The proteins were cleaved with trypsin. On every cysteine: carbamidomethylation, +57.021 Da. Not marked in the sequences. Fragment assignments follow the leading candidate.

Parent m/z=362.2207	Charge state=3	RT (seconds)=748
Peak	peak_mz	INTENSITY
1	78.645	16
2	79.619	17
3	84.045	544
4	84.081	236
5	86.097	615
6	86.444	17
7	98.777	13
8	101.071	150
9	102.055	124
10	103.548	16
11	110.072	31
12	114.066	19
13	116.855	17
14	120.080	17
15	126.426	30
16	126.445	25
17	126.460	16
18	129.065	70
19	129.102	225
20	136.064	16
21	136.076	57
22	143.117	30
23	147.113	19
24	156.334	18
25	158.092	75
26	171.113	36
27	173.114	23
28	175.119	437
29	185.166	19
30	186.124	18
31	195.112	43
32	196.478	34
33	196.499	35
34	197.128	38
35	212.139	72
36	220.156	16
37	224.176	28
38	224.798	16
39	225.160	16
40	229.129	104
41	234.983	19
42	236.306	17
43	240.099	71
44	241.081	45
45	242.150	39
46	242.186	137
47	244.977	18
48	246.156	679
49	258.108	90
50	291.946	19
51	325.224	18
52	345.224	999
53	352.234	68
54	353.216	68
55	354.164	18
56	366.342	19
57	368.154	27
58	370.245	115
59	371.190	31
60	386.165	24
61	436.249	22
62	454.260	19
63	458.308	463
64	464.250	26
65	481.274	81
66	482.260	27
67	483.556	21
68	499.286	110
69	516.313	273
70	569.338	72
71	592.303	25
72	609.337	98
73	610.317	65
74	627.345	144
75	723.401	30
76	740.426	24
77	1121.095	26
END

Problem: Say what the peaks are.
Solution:
84.05  imm. E-H2O
84.08  imm. K-NH3
86.10  imm. L/I
101.07  imm. Q
102.06  imm. E
143.12  internal VA-CO
158.09  y1-NH3
171.11  internal VA
173.11  y3 2+
175.12  y1
224.18  b2-H2O
225.16  b2-NH3
229.13  y2-NH3
240.10  internal QE-H2O
242.15  internal LQ
242.19  b2
246.16  y2
258.11  internal QE
345.22  y3
352.23  b3-H2O
353.22  b3-NH3
368.15  internal QEQ-H2O
370.25  b3
371.19  internal LQE
386.17  internal QEQ
458.31  y4
481.27  b4-H2O
482.26  b4-NH3
499.29  b4
569.34  y5-NH3
609.34  b5-H2O
610.32  b5-NH3
627.35  b5
723.40  b6-NH3
740.43  b6

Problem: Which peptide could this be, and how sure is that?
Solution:
1. KLQEQLVAR	99%

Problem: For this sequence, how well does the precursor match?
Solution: Calculation gives m/z 362.2206, hence an error of +0.2 ppm.

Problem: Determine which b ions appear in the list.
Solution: b2, b3, b4, b5 and b6.